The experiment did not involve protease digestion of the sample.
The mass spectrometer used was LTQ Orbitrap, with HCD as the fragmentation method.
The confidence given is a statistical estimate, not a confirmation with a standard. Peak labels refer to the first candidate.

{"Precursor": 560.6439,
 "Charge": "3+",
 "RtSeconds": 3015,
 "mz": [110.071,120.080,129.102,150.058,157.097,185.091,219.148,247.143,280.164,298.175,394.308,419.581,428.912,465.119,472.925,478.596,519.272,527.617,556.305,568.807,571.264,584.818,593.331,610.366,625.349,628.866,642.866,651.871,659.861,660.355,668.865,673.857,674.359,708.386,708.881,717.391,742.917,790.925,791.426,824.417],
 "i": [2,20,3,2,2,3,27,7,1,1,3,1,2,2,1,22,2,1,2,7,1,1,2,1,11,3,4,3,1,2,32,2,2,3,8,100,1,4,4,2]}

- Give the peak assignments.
  y1+ +M (150.06), y5+ (571.26), y7+ +PR (824.42), y9++ +GR (519.27), y10++ +V (568.81), y11++ +I (625.35), y12++ +S (668.87), y13++ +P (717.39), y13+++ (478.60), y14++ +F (790.93), y14+++ (527.62), b2+ +VF (247.14), y12-H2O++ (659.86), y12-NH3++ (660.36), y13-H2O++ (708.39), y13-NH3++ (708.88), a2+ (219.15), int(VG-CO) (129.10), int(VG) (157.10), int(PS) (185.09), int(PSI-H2O) (280.16), int(PSI) (298.18), int(PSIVGR) (610.37), imm(H) (110.07), imm(F) (120.08), y14++ isotope (791.43)

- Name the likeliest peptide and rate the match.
  VFPSIVGRPRHQGVM (0.99)